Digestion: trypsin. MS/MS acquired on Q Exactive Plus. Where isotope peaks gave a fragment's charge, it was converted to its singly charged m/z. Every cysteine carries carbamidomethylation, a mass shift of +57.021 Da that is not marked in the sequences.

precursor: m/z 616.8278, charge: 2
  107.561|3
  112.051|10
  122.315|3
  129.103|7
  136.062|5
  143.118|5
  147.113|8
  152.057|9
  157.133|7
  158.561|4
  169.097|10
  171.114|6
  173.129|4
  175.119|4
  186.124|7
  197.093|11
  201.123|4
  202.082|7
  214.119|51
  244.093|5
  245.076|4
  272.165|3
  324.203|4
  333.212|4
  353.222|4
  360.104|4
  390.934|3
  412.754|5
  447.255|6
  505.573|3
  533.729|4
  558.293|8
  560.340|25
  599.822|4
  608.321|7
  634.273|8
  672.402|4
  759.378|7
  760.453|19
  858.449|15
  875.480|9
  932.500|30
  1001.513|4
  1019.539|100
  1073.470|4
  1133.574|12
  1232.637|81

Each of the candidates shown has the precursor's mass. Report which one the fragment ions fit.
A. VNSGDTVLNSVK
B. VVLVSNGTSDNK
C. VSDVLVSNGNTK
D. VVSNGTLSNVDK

Option A: VNSGDTVLNSVK.

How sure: very strong
Fragment matches:
m/z 147.113: y1
m/z 333.212: y3
m/z 447.255: y4
m/z 560.340: y5
m/z 760.453: y7
m/z 875.480: y8
m/z 932.500: y9
m/z 1019.539: y10
m/z 1133.574: y11
m/z 214.119: b2
m/z 129.103: y1-18
m/z 858.449: y8-17
m/z 1001.513: y10-18
m/z 197.093: b2-17
m/z 186.124: a2
m/z 1232.637: precursor
m/z 173.129: internal-TV-28
m/z 201.123: internal-TV
m/z 202.082: internal-NS